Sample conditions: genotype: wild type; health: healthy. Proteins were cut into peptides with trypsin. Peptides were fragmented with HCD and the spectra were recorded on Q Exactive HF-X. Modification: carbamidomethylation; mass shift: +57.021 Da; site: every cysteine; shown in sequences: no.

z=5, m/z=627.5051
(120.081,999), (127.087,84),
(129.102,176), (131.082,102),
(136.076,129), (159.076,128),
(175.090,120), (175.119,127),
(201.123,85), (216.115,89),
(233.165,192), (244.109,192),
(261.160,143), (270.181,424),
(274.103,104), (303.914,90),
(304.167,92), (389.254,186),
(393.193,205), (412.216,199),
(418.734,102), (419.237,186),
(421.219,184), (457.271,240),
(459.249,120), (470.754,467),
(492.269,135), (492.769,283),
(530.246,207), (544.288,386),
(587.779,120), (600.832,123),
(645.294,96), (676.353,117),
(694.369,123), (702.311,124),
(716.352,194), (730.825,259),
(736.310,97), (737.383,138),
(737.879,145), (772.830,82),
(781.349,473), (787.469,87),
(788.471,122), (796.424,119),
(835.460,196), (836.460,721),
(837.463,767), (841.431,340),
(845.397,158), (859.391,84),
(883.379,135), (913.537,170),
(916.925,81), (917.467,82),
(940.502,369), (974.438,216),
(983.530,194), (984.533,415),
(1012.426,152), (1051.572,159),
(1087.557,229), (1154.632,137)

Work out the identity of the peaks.
120.081  immonium F
131.082  internal TG-CO
159.076  internal TG
175.119  y1
201.123  internal LS
233.165  internal FL-CO
261.160  internal FL
274.103  internal TDG
304.167  b5++
393.193  y3
412.216  b7-H2O++
421.219  b7++
470.754  b8++
530.246  y4
544.288  b9++
587.779  y10++
600.832  b10++
645.294  y11++
676.353  b6-H2O
694.369  b6
702.311  y12++
716.352  y6
730.825  y13++
737.383  b13++
737.879  b13++ iso1
772.830  y14-NH3++
781.349  y14++
841.431  b7
845.397  y7
859.391  y16++
940.502  b8
974.438  y8
1087.557  b9

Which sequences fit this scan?
  RHAELSFVFLTDGVTGNDSLEESVHSMR | very high

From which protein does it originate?
Collagen alpha-2(VI) chain (Col6a2, Q02788), residues 953 to 980.

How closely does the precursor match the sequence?
From the calculated m/z, 627.5060, an error of -1.4 ppm follows.

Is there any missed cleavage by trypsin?
The sequence shows 1: after R1.